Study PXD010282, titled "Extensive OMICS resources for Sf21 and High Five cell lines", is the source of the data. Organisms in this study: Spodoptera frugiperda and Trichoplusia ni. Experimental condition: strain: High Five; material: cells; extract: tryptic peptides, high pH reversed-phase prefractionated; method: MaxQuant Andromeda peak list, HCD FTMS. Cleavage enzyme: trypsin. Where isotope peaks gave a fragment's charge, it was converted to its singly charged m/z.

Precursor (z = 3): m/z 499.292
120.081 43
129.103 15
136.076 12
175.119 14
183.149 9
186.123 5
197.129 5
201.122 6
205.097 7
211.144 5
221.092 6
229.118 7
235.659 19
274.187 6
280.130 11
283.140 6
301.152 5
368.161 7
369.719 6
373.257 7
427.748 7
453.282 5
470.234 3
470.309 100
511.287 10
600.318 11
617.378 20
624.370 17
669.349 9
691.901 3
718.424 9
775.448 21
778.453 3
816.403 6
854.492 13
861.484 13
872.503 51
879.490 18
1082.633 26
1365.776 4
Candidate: LN[+0.9840]GKPIPGTFPVVR
Reliability: very strong
Runners-up: none close
Mods: deamidation on N2; Elemental formula: C70H114N18O18; Monoisotopic mass: 1494.8558 Da; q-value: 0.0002
Peak labels: 175.119 y1; 274.187 y2; 373.257 y3; 470.309 y4; 235.659 y4 2+; 617.378 y5; 718.424 y6; 775.448 y7; 872.503 y8; 1082.633 y10; 691.901 y13 2+; 229.118 b2; 511.287 b5; 624.370 b6; 778.453 b8; 879.490 b9; 453.282 y4-NH3; 854.492 y8-H2O; 427.748 y8-H2O 2+; 1365.776 y13-NH3; 861.484 b9-H2O; 201.122 a2; 183.149 int PI-CO; 186.123 int GK; 197.129 int PV; 211.144 int PI; 301.152 int N[+0.9840]GK; 120.081 imm(F)